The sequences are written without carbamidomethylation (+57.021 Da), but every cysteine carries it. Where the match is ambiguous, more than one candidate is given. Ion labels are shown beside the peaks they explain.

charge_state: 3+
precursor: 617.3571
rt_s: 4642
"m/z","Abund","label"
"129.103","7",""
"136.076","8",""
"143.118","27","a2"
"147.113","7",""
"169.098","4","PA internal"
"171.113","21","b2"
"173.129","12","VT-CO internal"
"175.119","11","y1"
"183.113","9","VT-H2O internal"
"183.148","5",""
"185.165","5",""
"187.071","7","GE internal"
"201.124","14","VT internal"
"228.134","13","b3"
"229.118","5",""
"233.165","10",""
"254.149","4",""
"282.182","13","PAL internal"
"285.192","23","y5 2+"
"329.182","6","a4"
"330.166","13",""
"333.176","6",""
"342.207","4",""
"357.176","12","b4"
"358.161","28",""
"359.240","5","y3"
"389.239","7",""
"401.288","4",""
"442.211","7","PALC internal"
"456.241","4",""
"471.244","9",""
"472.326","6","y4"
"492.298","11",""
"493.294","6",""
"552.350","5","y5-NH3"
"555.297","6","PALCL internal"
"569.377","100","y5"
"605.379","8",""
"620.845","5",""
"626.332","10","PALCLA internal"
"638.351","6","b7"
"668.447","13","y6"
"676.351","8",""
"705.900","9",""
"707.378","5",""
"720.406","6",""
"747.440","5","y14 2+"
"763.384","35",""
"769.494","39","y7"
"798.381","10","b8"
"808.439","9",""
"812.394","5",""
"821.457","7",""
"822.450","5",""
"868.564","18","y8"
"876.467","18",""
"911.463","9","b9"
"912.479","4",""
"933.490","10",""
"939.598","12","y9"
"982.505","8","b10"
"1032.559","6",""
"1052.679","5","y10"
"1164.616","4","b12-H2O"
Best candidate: AVGEPALCLAVTVPLAIR (99%)
Mods: only the fixed ones | Calculated monoisotopic mass: 1849.0495 Da | Precursor mass error: -0.0 ppm | Matched intensity: 61% | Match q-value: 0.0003 | Protein: Indole-3-acetaldehyde oxidase (PSYICH_LOCUS9388, A0A9P0D117) | Protein's organism: Psylliodes chrysocephalus

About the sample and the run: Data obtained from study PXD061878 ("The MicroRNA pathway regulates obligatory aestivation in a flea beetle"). The sample derives from Psylliodes chrysocephalus. The sample: material: whole body, adult females (pool of 4). Digestion enzyme: trypsin. Fragmentation by HCD; spectra measured on Q Exactive.